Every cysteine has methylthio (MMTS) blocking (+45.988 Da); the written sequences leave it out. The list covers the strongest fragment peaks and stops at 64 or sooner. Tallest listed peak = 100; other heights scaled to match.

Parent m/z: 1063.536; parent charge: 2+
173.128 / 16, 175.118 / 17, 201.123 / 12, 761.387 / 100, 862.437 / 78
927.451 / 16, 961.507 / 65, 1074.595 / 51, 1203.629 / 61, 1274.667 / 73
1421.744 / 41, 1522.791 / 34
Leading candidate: SIAANM[+15.9949]TFAEIVTPFNIDR - 0.99
Elemental formula: C94H148N24O30S; Protein match: DNA-directed RNA polymerase II subunit RPB1 (POLR2A, P24928); Protein positions: 383-401; Taxon: Homo sapiens
Peak labels:
ion	m/z
y_1	175.12
y_6	761.39
y_7	862.44
y_8	961.51
y_9	1074.60
y_10	1203.63
y_11	1274.67
y_12	1421.74
y_13	1522.79
b_2	201.12
a_2	173.13

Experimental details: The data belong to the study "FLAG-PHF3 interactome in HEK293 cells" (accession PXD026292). Sample organism: Homo sapiens. Sample details: strain: HEK293T; material: cells (anti-FLAG immunoprecipitate); time: 48 h after transfection; extract: glycine eluate, trypsin digest. Digested with trypsin. Acquired on Q Exactive with HCD.